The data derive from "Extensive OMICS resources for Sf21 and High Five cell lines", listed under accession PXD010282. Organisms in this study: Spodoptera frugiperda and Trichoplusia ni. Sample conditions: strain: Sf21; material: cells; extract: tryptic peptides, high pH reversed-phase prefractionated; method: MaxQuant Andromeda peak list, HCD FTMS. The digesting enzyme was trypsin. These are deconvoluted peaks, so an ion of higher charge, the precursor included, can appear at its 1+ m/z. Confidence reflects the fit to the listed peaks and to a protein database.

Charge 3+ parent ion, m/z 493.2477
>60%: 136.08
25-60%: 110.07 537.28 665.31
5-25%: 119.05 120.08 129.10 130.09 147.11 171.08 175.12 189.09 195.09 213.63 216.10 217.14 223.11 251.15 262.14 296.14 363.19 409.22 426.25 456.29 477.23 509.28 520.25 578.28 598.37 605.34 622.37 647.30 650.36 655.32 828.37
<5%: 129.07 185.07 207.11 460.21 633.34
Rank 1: TGHLQLYSTNTDK
ID confidence: secure
Modified residues: none
Formula: C63H100N18O23
Explained intensity: 82%
Backbone bonds with an ion: 10 of 12
Peaks accounted for: 136.08 [imm(Y)] | 665.31 [y6] | 537.28 [b5] | 110.07 [imm(H)] | 129.10 [y1-H2O] | 296.14 [b3] | 147.11 [y1] | 363.19 [y3] | 650.36 [b6] | 409.22 [b4] | 578.28 [y5] | 130.09 [y1-NH3] | 262.14 [y2] | 477.23 [y4] | 189.09 [int ST] | 622.37 [a6] | 509.28 [a5] | 216.10 [int TN] | 828.37 [y7] | 171.08 [int ST-H2O] | 520.25 [b5-NH3] | 195.09 [int GH] | 647.30 [y6-H2O] | 251.15 [int HL] | 460.21 [y4-NH3] | 633.34 [b6-NH3]